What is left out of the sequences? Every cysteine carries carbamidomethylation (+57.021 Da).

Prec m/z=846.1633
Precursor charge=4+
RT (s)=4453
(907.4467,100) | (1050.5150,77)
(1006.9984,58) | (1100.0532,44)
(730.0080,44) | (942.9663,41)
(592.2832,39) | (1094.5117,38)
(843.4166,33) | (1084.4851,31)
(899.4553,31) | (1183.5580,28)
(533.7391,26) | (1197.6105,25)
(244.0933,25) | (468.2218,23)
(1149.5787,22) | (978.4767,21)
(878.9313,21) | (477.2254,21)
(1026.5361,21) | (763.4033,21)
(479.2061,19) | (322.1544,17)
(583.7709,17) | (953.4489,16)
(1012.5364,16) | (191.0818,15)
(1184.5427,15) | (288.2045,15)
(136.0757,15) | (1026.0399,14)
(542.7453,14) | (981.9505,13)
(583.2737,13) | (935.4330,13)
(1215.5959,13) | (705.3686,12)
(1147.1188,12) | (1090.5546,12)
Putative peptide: GHISAGSNQTMVVSGAAGACGSLAGQIGHLLGCSR
Confidence in the match: 0.99
Formula: C137H229N47O47S3 | Theoretical neutral mass: 3380.6136 Da | Error: +3.1 ppm | Cleavages seen: 17 of 34 | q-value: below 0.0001 | From protein: Prostaglandin reductase 2 (Ptgr2, Q8VDQ1) | Location: 148-182 | Organism: Mus musculus | Neutral mass: 3380.624 Da | Stretches of unproven order: G1-T10, G21-A24, G25-Q26, G28-H29, G32-R35
Annotated peaks: 468.22 = b10-H2O++ | 477.23 = b10++ | 479.21 = y4 | 533.74 = b11-H2O++ | 542.75 = b11++ | 583.27 = b12-H2O++ | 583.77 = b12-NH3++ | 592.28 = y5 | 705.37 = y6 | 763.40 = y15++ | 843.42 = y16++ | 878.93 = y17++ | 899.46 = y8 | 907.45 = y18++ | 935.43 = b10-H2O | 942.97 = y19++ | 953.45 = b10 | 978.48 = y20++ | 1007.00 = y21++ | 1012.54 = y9 | 1050.52 = y22++ | 1084.49 = b11 | 1100.05 = y23++ | 1149.58 = y24++ | 1183.56 = b12 | 1197.61 = y11

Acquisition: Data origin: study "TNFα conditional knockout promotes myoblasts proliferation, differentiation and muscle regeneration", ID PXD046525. The sample is from Mus musculus. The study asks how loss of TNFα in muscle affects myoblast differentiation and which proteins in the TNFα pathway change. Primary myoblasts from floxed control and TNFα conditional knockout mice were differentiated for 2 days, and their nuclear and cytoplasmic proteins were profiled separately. Sample details: material: primary myoblasts; genotype: floxed control (Tnf flox); time: 2 days differentiation; extract: cytoplasmic protein fraction. Peptides were produced with trypsin as the protease. MS/MS on Orbitrap Exploris 480, fragmentation by HCD.